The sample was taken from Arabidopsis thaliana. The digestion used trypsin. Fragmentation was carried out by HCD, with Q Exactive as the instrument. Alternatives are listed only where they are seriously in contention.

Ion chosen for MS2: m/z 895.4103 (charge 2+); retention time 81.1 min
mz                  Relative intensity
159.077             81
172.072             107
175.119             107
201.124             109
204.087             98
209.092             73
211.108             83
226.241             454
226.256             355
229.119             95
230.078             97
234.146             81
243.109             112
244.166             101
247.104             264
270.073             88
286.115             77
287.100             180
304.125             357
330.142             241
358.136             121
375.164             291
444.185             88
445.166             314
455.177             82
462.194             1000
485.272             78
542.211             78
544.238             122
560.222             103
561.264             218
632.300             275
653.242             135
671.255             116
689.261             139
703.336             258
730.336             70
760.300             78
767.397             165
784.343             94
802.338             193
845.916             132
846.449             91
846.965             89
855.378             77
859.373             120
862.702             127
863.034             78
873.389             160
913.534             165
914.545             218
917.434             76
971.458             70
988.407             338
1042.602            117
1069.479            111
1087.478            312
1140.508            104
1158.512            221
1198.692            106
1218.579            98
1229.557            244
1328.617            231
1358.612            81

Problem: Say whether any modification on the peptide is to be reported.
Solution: Negative.

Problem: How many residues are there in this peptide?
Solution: It has 18 residues.

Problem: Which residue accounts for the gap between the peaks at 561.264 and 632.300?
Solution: The residue matching the gap of 71.036 is alanine (A), residue mass 71.037.

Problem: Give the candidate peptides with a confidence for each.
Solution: EVEDSELADVAAVSAGNN (firm, 99%)

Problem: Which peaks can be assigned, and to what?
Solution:
| m/z | ion |
|---|---|
| 247.104 | y2 |
| 304.125 | y3 |
| 375.164 | y4 |
| 462.194 | y5 |
| 561.264 | y6 |
| 632.300 | y7 |
| 703.336 | y8 |
| 917.434 | y10 |
| 229.119 | b2 |
| 560.222 | b5 |
| 689.261 | b6 |
| 802.338 | b7 |
| 873.389 | b8 |
| 988.407 | b9 |
| 1087.478 | b10 |
| 1158.512 | b11 |
| 1229.557 | b12 |
| 1328.617 | b13 |
| 230.078 | y2-NH3 |
| 286.115 | y3-H2O |
| 287.100 | y3-NH3 |
| 358.136 | y4-NH3 |
| 444.185 | y5-H2O |
| 445.166 | y5-NH3 |
| 544.238 | y6-NH3 |
| 971.458 | y11-NH3 |
| 211.108 | b2-H2O |
| 455.177 | b4-H2O |
| 542.211 | b5-H2O |
| 671.255 | b6-H2O |
| 784.343 | b7-H2O |
| 855.378 | b8-H2O |
| 1069.479 | b10-H2O |
| 1140.508 | b11-H2O |
| 201.124 | a2 |
| 159.077 | int SA |
| 172.072 | int GN |
| 243.109 | int AGN |
| 330.142 | int SAGN |

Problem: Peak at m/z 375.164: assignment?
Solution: m/z 375.164 is identified as y4, representing the last 4 residues (AGNN), charge 1+.